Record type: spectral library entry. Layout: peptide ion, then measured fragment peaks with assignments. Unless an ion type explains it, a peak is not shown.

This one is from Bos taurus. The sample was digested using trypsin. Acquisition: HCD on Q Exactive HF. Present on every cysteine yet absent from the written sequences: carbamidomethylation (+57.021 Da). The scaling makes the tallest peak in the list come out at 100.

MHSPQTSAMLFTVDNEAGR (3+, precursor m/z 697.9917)
110.072	32	immonium H
120.081	82	immonium F
158.093	11	y1-NH3
175.118	44	y1
232.142	11	y2
269.108	20	b2
303.176	22	y3
356.137	14	b3
376.162	10	b7-H2O++
411.682	20	b8-H2O++
546.266	55	y5
581.249	12	b5
661.289	85	y6
760.356	69	y7
822.356	27	b8-H2O
840.365	59	b8
861.405	100	y8
971.400	68	b9
990.465	21	y9-H2O
1008.474	83	y9
1084.484	32	b10
1121.561	18	y10
Estimated confidence: near certain

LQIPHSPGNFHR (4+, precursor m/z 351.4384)
110.072	47	immonium H
120.080	45	immonium F
158.092	10	y1-NH3
175.119	100	y1
214.157	31	a2
225.125	21	b2-NH3
230.129	11	y3++
242.151	17	b2
312.180	38	y2
338.205	11	b3-NH3
364.182	23	y6++
407.701	14	y7++
459.241	35	y3
467.226	20	y8-H2O++
476.229	21	y8++
573.286	19	y4
630.308	31	y5
710.334	11	y6-NH3
727.360	59	y6
796.383	11	y7-H2O
797.379	14	y7-NH3
814.388	47	y7
Estimated confidence: near certain